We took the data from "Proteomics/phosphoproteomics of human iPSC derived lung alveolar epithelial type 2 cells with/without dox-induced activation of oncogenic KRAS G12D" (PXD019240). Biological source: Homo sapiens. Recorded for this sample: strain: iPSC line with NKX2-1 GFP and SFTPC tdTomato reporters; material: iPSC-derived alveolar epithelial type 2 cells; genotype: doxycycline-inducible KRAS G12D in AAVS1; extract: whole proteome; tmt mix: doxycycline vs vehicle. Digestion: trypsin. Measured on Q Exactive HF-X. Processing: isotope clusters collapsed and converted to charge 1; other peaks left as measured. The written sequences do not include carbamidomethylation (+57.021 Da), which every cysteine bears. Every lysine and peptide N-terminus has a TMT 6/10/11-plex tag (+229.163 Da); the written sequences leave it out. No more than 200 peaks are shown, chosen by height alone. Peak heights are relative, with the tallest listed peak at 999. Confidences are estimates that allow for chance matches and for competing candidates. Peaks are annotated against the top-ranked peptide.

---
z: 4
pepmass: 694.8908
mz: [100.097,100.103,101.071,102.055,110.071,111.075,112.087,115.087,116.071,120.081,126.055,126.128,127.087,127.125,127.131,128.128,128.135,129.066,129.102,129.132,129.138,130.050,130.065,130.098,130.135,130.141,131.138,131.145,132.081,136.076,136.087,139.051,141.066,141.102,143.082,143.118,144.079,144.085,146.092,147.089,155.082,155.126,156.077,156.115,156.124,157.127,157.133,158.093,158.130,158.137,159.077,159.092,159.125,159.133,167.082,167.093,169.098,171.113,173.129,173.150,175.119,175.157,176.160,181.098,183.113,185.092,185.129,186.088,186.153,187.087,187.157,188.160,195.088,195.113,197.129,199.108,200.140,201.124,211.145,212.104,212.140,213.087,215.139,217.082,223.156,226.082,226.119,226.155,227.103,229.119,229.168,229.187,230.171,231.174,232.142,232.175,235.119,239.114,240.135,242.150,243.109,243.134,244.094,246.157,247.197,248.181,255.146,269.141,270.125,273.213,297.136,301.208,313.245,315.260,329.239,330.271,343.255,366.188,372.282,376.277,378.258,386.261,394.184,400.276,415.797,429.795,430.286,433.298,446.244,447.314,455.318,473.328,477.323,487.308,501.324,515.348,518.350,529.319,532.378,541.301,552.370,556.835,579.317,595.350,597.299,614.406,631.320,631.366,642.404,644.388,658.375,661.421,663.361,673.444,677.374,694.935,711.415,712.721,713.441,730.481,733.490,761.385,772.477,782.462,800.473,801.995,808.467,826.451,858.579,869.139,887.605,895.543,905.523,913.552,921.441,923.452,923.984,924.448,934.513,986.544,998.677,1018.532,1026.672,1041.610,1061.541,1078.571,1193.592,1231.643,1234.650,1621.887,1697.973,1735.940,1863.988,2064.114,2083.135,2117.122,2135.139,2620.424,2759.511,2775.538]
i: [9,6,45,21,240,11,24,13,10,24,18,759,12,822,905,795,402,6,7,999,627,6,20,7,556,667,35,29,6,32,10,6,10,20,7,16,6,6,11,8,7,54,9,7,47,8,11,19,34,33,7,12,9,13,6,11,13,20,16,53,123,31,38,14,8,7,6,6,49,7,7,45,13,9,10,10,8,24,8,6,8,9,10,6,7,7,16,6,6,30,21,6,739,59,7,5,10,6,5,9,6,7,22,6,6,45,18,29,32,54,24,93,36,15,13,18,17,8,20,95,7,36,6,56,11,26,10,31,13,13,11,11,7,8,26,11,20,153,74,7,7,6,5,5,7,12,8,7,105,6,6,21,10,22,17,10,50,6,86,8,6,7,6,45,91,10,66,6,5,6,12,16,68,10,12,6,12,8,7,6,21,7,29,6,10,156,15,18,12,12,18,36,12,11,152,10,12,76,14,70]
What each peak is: 175.119 = y1 +R, 532.378 = y2 +K, 661.421 = y3 +E, 934.513 = y6 +GSE, 1078.571 = y8 +GS, 1193.592 = y9 +D, 597.299 = y9++, 1621.887 = y11 +AK, 541.301 = y11+++, 1735.940 = y12 +N, 579.317 = y12+++, 1863.988 = y13 +Q, 2064.114 = y15 +SL, 2135.139 = y16 +A, 301.208 = b1 +A, 400.276 = b2 +V, 529.319 = b3 +E, 642.404 = b4 +L, 713.441 = b5 +A, 800.473 = b6 +S, 913.552 = b7 +L, 1041.610 = b8 +Q, 158.093 = y1-NH3, 515.348 = y2-NH3, 644.388 = y3-NH3, 1061.541 = y8-NH3, 923.984 = y13-NH3++, 2117.122 = y16-H2O, 782.462 = b6-H2O, 895.543 = b7-H2O, 273.213 = a1, 372.282 = a2, 501.324 = a3, 614.406 = a4, 772.477 = a6, 658.375 = int. NAKD, 101.071 = Q immonium, 102.055 = E immonium, 112.087 = R-NH3 immonium, 230.171 = intact tag, 126.128 = tag reporter, 127.125 = tag reporter, 127.131 = tag reporter, 128.128 = tag reporter, 128.135 = tag reporter, 129.132 = tag reporter, 129.138 = tag reporter, 130.135 = tag reporter, 130.141 = tag reporter, 131.138 = tag reporter, 131.145 = tag reporter, 231.174 = intact tag isotope, 232.175 = intact tag 2nd isotope
Ranking:
- AVELASLQNAKDGSGSEEKR [very high, 99%]
Mods: only the fixed ones; Formula: C109[13C]12H205N30[15N]3O40; Error: +0.2 ppm; Matched intensity: 76%; Backbone bonds with an ion: 15 of 19; Protein match: Mitotic deacetylase-associated SANT domain protein (MIDEAS, Q6PJG2); Precursor neutral mass: 2775.534 Da; Stretches of unproven order: A10-K11, G13-S14, G15-E17